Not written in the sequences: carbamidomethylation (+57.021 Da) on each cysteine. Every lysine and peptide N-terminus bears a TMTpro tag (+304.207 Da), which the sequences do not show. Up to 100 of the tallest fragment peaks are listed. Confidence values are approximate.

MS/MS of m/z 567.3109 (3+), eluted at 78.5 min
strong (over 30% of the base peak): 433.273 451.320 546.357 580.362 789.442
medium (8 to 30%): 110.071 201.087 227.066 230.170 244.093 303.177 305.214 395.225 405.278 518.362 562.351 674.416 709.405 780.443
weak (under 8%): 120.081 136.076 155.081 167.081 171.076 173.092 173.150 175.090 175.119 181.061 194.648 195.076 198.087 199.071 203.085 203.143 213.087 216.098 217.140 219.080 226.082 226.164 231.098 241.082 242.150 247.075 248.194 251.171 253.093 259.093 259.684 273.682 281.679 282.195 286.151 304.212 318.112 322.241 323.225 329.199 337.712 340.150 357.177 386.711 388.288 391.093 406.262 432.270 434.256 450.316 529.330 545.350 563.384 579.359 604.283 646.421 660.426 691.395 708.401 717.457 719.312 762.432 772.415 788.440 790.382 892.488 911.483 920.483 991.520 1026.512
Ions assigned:
y1 +K	451.320
y1(2+)	226.164
y2 +E	580.362
y3 +E	709.405
y4 +A	780.443
y5 +M	911.483
y6 +D	1026.512
b1 +Q	433.273
b2 +I	546.357
b3 +Q	674.416
b4 +D	789.442
b5 +M	920.483
b6 +A	991.520
y2-18	562.351
y2-18(2+)	281.679
y3-18	691.395
y4-18	762.432
b2-17	529.330
b4-17	772.415
a1	405.278
a2	518.362
a3	646.421
a5	892.488
AE-28 internal	173.092
MA-28 internal	175.090
AE internal	201.087
MA internal	203.085
QD-28 internal	216.098
DM-28 internal	219.080
EE-28 internal	231.098
EE-18 internal	241.082
IQ internal	242.150
QD internal	244.093
DM internal	247.075
EE internal	259.093
DMA internal	318.112
IQD internal	357.177
tag ion	305.214
Suggested sequence: QIQDMAEEK
Conf.: 99%
Bonds covered: 8 of 8
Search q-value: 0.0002
Protein: ELKS/Rab6-interacting/CAST family member 1 (ERC1, Q8IUD2)
Location: 544-552
Protein's organism: Homo sapiens
Order not fixed by the main ion series: none

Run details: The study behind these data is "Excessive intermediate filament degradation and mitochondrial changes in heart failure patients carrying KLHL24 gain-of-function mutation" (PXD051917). organism=Homo sapiens. Proteolysis: trypsin. Spectra were recorded on Orbitrap Exploris 480 using HCD fragmentation.